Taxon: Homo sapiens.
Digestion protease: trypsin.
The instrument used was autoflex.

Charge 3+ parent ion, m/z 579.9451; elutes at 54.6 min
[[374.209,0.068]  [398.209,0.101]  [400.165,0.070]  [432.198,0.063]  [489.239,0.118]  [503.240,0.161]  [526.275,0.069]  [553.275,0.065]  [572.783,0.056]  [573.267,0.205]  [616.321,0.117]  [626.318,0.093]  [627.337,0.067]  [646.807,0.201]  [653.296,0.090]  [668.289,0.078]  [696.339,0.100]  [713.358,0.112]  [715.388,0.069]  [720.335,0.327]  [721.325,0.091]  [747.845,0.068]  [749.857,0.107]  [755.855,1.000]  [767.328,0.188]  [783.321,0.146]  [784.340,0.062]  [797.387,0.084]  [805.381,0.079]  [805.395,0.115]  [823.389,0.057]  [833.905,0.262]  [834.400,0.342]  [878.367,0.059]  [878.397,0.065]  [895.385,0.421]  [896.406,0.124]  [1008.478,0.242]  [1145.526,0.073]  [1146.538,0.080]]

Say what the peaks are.
y3 374.209; FFH internal 432.198; y4 489.239; AFFH internal 503.240; FHLQ internal 526.275; y9(2+) 573.267; y10(2+) 646.807; y11(2+) 720.335; y12(2+) 755.855; y6 767.328; y13(2+) 805.395; y14(2+) 833.905; y14(2+) 13C 834.400; y7-NH3 878.367; y7 895.385; y8 1008.478; y9 1145.526; y9 13C 1146.538

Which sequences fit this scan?
* AGVAFFHLQDYDQAR | 0.99

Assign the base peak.
The identity of the m/z 755.855 peak is y12(2+): the last 12 residues (AFFHLQDYDQAR), charge 2+.

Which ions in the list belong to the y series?
y3, y4, y6, y7, y8, y9, y10, y11, y12, y13 and y14.

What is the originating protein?
Tetratricopeptide repeat protein 9C (TTC9C, Q8N5M4), residues 114 to 128.